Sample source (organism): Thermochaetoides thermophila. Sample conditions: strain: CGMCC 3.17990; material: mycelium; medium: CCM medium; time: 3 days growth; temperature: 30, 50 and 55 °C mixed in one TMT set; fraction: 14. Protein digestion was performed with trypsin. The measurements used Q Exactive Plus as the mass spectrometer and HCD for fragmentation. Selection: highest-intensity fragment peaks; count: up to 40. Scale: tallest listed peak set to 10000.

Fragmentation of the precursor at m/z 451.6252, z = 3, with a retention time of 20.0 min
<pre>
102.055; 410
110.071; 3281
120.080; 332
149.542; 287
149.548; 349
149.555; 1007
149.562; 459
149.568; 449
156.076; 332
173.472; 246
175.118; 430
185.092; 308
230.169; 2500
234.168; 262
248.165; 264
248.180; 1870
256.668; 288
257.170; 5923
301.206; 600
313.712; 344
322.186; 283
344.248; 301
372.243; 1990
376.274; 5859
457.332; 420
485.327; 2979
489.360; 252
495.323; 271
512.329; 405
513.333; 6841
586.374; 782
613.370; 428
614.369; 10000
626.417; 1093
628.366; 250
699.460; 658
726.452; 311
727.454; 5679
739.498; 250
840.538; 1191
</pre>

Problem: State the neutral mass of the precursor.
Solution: 1351.854 Da. Working: subtract the proton mass 1.00728 from the m/z, then multiply by 3.

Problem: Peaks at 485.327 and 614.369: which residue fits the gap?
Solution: Here the gap is 129.042, a match for glutamate (E) with its residue mass of 129.043.

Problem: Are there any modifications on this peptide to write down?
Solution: Yes, the peptide bears a TMT 6/10/11-plex tag on the N-terminus and a TMT 6/10/11-plex tag on K8.

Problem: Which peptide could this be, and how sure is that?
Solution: (+229.16)-AAIELIHK(+229.16) [99%]

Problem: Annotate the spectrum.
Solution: 614.369 (b4), 513.333 (y2), 257.170 (y2(2+)), 376.274 (y1), 727.454 (b5), 110.071 (H immonium), 485.327 (b3), 230.169 (intact tag), 372.243 (b2), 840.538 (b6), 626.417 (y3), 586.374 (a4), 699.460 (a5), 301.206 (b1), 457.332 (a3), 102.055 (E immonium), 313.712 (y3(2+)), 344.248 (a2), 495.323 (y2-H2O), 739.498 (y4)

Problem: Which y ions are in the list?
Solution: y1, y2, y3 and y4.